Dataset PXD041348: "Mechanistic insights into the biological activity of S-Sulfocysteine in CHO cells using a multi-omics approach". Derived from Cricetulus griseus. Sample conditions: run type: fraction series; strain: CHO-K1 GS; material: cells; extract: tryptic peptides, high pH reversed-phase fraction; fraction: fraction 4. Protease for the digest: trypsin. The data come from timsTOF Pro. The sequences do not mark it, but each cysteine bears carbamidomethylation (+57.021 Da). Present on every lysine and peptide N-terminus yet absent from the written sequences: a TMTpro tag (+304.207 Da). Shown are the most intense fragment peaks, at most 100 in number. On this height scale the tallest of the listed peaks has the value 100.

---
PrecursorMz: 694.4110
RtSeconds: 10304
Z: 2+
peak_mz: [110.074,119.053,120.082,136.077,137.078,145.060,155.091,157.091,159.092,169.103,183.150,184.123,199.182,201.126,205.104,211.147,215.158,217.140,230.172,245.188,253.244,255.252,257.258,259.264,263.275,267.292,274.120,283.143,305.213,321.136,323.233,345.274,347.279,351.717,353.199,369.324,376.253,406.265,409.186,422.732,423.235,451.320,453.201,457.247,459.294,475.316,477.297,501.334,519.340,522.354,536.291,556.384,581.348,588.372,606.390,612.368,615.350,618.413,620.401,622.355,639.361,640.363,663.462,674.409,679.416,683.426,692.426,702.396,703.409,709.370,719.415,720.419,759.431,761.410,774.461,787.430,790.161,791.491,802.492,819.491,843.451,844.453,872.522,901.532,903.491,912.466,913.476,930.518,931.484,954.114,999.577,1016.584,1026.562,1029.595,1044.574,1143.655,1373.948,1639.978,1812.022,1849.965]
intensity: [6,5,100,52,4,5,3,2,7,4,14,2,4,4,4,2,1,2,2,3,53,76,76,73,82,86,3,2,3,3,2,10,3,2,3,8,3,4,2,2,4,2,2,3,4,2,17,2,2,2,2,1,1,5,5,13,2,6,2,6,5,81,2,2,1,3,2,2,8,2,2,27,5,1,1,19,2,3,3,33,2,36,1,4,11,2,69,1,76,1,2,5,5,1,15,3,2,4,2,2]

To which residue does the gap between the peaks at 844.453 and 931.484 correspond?
The two peaks differ by 87.031; this matches serine (S), residue mass 87.032.

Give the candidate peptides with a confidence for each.
ATYFGSIVLL
Certainty: 99%
Also possible: none

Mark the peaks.
120.082 imm F
640.363 b(3)
931.484 b(6)
913.476 b(6)-H2O
136.077 imm Y
844.453 b(5)
787.430 b(4)
477.297 b(2)
1044.574 b(7)
612.368 a(3)
903.491 a(6)
622.355 b(3)-H2O
145.060 GS internal
759.431 a(4)
1026.562 b(7)-H2O
459.294 b(2)-H2O
305.213 tag ion
1143.655 b(8)
376.253 b(1)
245.188 y(2)

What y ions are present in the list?
y2.